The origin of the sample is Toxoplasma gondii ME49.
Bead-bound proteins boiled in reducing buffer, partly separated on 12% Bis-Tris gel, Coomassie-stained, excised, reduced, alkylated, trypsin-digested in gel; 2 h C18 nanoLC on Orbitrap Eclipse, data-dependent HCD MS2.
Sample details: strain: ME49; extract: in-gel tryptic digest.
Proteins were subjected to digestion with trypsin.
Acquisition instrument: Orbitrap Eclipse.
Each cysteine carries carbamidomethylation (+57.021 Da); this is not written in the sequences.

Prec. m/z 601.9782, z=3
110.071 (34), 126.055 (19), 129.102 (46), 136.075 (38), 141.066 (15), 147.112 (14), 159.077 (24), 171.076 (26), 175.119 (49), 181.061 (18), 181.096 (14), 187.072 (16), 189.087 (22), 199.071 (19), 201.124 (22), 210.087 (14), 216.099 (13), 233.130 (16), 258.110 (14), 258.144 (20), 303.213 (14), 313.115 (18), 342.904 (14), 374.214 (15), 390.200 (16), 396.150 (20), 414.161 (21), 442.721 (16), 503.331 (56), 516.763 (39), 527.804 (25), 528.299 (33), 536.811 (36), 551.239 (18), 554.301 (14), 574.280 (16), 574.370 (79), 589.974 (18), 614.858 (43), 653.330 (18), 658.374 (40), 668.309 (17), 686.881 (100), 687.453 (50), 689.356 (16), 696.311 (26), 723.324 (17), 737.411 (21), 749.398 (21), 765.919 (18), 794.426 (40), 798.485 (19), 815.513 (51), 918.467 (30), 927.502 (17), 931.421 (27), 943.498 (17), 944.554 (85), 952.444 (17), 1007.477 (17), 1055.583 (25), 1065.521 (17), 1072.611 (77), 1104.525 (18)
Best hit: ESGGTGSGVQEQLASLKR (99%)
Molecular formula: C73H126N24O29 | Calculated mass: 1802.9123 Da | Precursor mass error: +0.3 ppm | Explained intensity: 58% | From protein: Transcription factor s-ii (Tfiis), central domain-containing protein (TGME49_224660, S8GEU8) | Neutral mass: 1802.913 Da
Peaks accounted for:
y_13(2+): 686.881
y_8: 944.554
y_5: 574.370
y_9: 1072.611
y_4: 503.331
y_7: 815.513
y_6: 687.453
y_1: 175.119
y_11(2+): 614.858
y_12(2+): 658.374
y_16(2+): 794.426
y_9(2+): 536.811
y_9-NH3(2+): 528.299
y_9-H2O(2+): 527.804
y_9-NH3: 1055.583
internal GT: 159.077
a_2: 189.087
internal SL: 201.124
y_14(2+): 737.411
b_5-H2O: 414.161
y_7-NH3: 798.485
b_2-H2O: 199.071
b_4-H2O: 313.115
y_15(2+): 765.919
internal GT-H2O: 141.066
internal QE: 258.110
y_2: 303.213
internal GGT: 216.099